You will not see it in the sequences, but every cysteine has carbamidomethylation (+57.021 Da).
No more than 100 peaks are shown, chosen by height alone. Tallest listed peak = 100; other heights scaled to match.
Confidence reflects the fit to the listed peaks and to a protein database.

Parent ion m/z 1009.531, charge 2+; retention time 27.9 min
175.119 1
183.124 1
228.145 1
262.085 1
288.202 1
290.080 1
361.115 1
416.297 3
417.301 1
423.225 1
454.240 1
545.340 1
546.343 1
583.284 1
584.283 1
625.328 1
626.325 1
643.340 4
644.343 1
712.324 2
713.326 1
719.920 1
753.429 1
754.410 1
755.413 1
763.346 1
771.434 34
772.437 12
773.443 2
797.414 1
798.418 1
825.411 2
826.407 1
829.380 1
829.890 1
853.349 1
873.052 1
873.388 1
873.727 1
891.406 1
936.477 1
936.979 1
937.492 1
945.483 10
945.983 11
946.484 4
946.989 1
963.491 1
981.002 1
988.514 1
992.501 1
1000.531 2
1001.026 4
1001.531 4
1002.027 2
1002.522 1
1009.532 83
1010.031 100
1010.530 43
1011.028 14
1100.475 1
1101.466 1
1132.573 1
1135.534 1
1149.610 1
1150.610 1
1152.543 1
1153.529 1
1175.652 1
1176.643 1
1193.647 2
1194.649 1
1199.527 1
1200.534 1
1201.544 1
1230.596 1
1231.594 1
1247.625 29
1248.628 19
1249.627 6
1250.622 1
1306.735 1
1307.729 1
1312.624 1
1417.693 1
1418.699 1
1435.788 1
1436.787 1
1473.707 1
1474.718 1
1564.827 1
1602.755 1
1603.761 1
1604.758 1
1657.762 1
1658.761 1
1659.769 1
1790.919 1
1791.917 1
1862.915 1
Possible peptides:
- RAPEEELPPLDPEEIRK - very high
Mods: none | Chemical formula: C88H144N24O30 | Theoretical neutral mass: 2017.0480 Da | Backbone bonds with an ion: 9 of 16 | Source protein: Ribonucleoprotein PTB-binding 1 (RAVER1, Q8IY67) | Residues: 30-46 | Species: Homo sapiens | Observed mass: 2017.047 Da | Order not shown by the fragments: R1-A2, P3-E4, P8-D11, P12-E13, I15-R16
Peak labels:
* 1010.03 = p^2+ 13C
* 1009.53 = p^2+
* 1010.53 = p^2+ 13C2
* 771.43 = y6
* 1247.63 = b11
* 1248.63 = b11 13C
* 1011.03 = p^2+ 13C3
* 772.44 = y6 13C
* 1249.63 = b11 13C2
* 1001.03 = p-NH3^2+
* 1001.53 = p-NH3^2+ 13C
* 416.30 = y3
* 773.44 = y6 13C2
* 1002.03 = p-NH3^2+ 13C2
* 825.41 = b7
* 1000.53 = p-H2O^2+
* 712.32 = b6
* 1193.65 = y10
* 1602.76 = b14
* 1230.60 = b11-NH3
* 936.98 = b16^2+ 13C
* 583.28 = b5
* 1603.76 = b14 13C
* 754.41 = y6-NH3
* 545.34 = y4
* 936.48 = b16^2+
* 454.24 = b4
* 1250.62 = b11 13C3
* 826.41 = b7 13C
* 1306.74 = y11
* 713.33 = b6 13C
* 1194.65 = y10 13C
* 228.15 = b2
* 625.33 = int PEEIR
* 1231.59 = b11-NH3 13C
* 1473.71 = b13
* 1002.52 = p-NH3^2+ 13C3
* 753.43 = y6-H2O
* 1791.92 = y15 13C
* 1604.76 = b14 13C2
* 417.30 = y3 13C
* 755.41 = y6-NH3 13C
* 1435.79 = y12
* 1307.73 = y11 13C
* 797.41 = a7
* 1474.72 = b13 13C
* 1790.92 = y15
* 584.28 = b5 13C
* 423.23 = int PPLD
* 1564.83 = y13
* 1436.79 = y12 13C
* 546.34 = y4 13C
* 798.42 = a7 13C

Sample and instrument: This one is from Homo sapiens. Experimental condition: run type: fraction series; strain: Hep3B; material: cells; health: hepatocellular carcinoma; method: Q Exactive, data-dependent LC-MS/MS; fraction: fraction 20. Fragment ions were generated by HCD.